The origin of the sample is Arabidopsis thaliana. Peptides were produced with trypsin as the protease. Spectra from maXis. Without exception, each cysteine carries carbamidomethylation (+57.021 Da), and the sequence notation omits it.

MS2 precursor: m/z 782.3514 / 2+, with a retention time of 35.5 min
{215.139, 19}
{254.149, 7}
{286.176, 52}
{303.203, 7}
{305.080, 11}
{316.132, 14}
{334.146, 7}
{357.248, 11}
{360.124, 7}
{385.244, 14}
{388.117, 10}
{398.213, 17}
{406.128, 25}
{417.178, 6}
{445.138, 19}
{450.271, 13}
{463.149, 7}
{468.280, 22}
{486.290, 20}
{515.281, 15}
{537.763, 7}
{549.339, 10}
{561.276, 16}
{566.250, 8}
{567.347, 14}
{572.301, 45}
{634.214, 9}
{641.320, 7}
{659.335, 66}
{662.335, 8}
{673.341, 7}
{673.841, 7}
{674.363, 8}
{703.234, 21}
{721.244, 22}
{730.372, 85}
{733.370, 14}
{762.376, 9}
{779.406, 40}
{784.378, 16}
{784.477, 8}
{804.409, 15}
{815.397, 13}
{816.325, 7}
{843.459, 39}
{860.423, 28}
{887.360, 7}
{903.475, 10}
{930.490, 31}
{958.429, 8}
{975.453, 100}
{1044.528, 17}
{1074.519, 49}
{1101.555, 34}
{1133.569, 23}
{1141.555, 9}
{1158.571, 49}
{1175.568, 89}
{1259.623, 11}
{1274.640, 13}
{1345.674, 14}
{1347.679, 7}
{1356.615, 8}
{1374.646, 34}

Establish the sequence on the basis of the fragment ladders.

The 2+ precursor ion, m/z 782.3514, has neutral mass 1562.688 Da.

y fragments, read from the C-terminus, starting with one water and one proton (19.018):
y 303.203: +284.185 = maybe K + R; order not shown
y 515.281: +212.078 = maybe D + P; order not shown
y 572.301: +57.020 = G
y 659.335: +87.034 = S
y 730.372: +71.037 = A
y 843.459: +113.087 = L/I
y 930.490: +87.031 = S
y 1044.528: +114.038 = N
y 1101.555: +57.027 = G
y 1158.571: +57.016 = G
y 1259.623: +101.052 = T
y 1374.646: +115.023 = D
Beyond the last y ion, up to the whole peptide (MH+): 189.05 = M(+15.99) with the terminal +42.01

b ladder, read from the N-terminal end, beginning with a proton (1.007):
b 305.080: +304.073 = a gap that this step does not resolve
b 406.128: +101.048 = T
b 463.149: +57.021 = G
b 634.214: +171.065 = maybe G + N; order not shown
b 721.244: +87.030 = S

Sequence with mass gaps: [Acetyl]-M[Oxidation]DTGGNSLASG[212.078][284.185]. L is written for L/I.

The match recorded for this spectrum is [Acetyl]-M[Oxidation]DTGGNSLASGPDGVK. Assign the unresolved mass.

- PD: calculated 212.080, observed 212.078
- GVK: calculated 284.185, observed 284.185
Whole peptide: calculated 1562.688 Da, measured 1562.688.

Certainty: 99%
Peak identities: 303.20 y3, 515.28 y5, 572.30 y6, 659.34 y7, 730.37 y8, 843.46 y9, 930.49 y10, 1044.53 y11, 1101.56 y12, 1158.57 y13, 1259.62 y14, 1374.65 y15, 305.08 b2, 406.13 b3, 463.15 b4, 634.21 b6, 721.24 b7, 286.18 y3-NH3, 641.32 y7-H2O, 1141.56 y13-NH3, 388.12 b3-H2O, 445.14 b4-H2O, 703.23 b7-H2O, 816.33 b8-H2O, 887.36 b9-H2O